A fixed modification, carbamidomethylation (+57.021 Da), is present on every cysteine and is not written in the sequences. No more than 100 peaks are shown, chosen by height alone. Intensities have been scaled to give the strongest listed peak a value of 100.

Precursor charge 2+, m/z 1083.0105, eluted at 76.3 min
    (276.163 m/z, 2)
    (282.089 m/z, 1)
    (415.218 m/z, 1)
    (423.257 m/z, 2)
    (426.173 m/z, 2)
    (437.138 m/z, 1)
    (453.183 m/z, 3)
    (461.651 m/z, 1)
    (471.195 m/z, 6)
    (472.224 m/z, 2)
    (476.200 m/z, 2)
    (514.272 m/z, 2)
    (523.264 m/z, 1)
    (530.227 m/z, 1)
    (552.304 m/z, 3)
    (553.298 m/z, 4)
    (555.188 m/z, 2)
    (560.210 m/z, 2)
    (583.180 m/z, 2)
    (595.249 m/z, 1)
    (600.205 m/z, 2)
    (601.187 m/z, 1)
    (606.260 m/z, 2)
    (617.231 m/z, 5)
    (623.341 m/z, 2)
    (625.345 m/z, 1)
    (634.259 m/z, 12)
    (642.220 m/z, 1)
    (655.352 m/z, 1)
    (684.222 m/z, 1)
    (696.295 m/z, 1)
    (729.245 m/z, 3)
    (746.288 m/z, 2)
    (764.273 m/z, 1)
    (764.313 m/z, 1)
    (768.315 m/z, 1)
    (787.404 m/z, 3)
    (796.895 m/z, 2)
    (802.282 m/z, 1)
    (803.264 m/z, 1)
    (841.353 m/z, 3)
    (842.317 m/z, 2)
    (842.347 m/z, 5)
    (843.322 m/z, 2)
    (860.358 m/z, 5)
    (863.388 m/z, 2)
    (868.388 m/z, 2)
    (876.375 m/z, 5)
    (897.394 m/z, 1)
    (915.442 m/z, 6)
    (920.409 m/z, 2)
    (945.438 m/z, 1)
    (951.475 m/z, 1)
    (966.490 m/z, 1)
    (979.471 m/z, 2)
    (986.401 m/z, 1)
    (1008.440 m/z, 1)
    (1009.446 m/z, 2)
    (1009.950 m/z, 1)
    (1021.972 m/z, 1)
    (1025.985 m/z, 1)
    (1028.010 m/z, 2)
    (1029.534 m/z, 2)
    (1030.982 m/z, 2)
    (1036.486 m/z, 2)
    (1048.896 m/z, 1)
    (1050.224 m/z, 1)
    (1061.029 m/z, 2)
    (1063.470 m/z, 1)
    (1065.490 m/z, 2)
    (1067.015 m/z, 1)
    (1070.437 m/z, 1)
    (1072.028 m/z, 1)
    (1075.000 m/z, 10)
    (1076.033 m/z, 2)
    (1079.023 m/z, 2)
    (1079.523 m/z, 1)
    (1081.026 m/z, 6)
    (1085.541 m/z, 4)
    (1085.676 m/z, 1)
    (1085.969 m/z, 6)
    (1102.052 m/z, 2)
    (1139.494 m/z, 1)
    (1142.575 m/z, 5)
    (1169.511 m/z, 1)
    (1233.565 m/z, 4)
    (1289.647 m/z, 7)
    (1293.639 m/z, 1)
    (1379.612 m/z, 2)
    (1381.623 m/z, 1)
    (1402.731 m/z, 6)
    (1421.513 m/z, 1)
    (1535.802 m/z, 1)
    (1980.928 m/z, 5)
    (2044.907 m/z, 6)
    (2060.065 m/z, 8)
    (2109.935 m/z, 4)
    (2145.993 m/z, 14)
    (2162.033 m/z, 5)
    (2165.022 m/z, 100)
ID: NANGNYEIFNLEYAEYIK
Assignment confidence: 0.99
PTMs: none
Precursor error: -2.2 ppm
Intensity explained: 48%
Bond coverage: 11 of 17
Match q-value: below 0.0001
Protein's organism: Flavobacterium johnsoniae
Order taken from the database: A2-N5, N10-L11, Y16-K18
Annotated peaks:
2165.022	precursor
634.259	b6
1289.647	y10
1402.731	y11
915.442	y7
471.195	b5
1142.575	y9
617.231	b6-17
876.375	b8
1233.565	b11-17
552.304	y4
453.183	b5-18
623.341	y5
423.257	y3
606.260	a6
746.288	b7-17
1379.612	b12
1025.985	y17^2+

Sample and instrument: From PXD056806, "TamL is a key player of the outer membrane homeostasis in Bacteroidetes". This one is from Flavobacterium johnsoniae. Sample conditions: medium: CYE medium. The protein sample was treated with trypsin for digestion. Acquisition was done on timsTOF Pro.